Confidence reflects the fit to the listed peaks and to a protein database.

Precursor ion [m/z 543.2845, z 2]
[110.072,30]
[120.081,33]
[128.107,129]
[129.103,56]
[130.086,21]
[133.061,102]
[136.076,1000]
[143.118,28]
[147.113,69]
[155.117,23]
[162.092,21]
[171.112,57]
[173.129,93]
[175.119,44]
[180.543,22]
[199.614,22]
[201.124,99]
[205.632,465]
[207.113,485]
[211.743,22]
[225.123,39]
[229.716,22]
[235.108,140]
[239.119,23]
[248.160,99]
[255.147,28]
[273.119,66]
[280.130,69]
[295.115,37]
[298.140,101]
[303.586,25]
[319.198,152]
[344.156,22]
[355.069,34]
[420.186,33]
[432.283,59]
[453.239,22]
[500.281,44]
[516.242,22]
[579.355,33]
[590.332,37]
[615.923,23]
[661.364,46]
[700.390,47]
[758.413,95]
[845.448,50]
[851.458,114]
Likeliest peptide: YASNAFLATK
Probability correct: 99%
Competing matches: none
Modified residues: none
Calculated monoisotopic mass: 1084.5553 Da
Error: -0.8 ppm
Bonds covered: 6 of 9
Order taken from the database: Y1-A2, S3-A5
Marked peaks: 147.113 -> y1, 248.160 -> y2, 319.198 -> y3, 432.283 -> y4, 579.355 -> y5, 851.458 -> y8, 235.108 -> b2, 129.103 -> y1-H2O, 130.086 -> y1-NH3, 453.239 -> y9-NH3^2, 207.113 -> a2, 273.119 -> int(ASN), 344.156 -> int(ASNA), 420.186 -> int(SNAF), 120.081 -> Imm-F, 136.076 -> Imm-Y

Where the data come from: Species sampled: Pyrococcus furiosus. Experimental condition: strain: HisOnly; material: His-tag affinity eluate from cell lysate; genotype: plasmid expressing 6xHis-tag only; treatment: pulldown bait: His-tag only (control); time: 12 hours growth; medium: half-strength SME with yeast extract, peptone, pyruvate; setting: 95 °C, anaerobic. Proteolytic enzyme: trypsin. The instrument was Q Exactive HF.